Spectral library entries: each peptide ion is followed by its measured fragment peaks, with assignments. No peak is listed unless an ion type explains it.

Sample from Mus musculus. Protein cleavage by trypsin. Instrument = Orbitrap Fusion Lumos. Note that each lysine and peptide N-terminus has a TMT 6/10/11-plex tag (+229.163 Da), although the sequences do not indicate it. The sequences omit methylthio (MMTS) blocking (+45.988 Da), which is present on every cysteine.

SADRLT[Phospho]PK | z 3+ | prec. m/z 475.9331
-----
642.34 [9] b4-17
556.37 [6] y3-98
503.27 [15] b3
473.33 [57] y2
443.27 [100] p-98^3
428.25 [93] b6-98^2
413.28 [5] y5-98^2
376.28 [14] y1
330.19 [24] b4^2
230.17 [22] whole tag
-----
Posterior probability: 0.99

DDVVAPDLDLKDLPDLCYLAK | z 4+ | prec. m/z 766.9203
-----
1097.11 [12] b16^2
1040.56 [37] b15^2
941.48 [10] b7
934.52 [43] b13^2
877.98 [64] b12^2
872.46 [11] y5
729.40 [48] b5
723.46 [18] y4
658.36 [31] b4
586.38 [11] internal-DLK
560.40 [41] y3
559.29 [17] b3
460.22 [18] b2
447.31 [100] y2
376.28 [77] y1
326.17 [11] internal-PDL
230.17 [30] whole tag
213.09 [22] internal-PD
136.08 [28] imm Y
-----
Posterior probability: 0.99

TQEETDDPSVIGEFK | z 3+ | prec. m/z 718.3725
-----
1331.61 [5] b10
1232.55 [10] b9
1214.54 [31] b9-18
1048.46 [87] b7
1030.45 [9] b7-18
1008.59 [4] y7
933.44 [26] b6
822.49 [37] y5
818.41 [10] b5
709.41 [100] y4
691.40 [5] y4-18
652.39 [20] y3
588.32 [16] b3
523.34 [48] y2
459.28 [9] b2
376.28 [48] y1
332.11 [7] internal-TDD
284.16 [4] internal-PSV
266.15 [5] internal-PSV-18
230.17 [24] whole tag
217.08 [3] internal-TD
185.09 [8] internal-PS
171.11 [3] internal-IG
167.08 [17] internal-PS-18
157.10 [3] internal-PS-28
120.08 [4] imm F
-----
Posterior probability: 0.99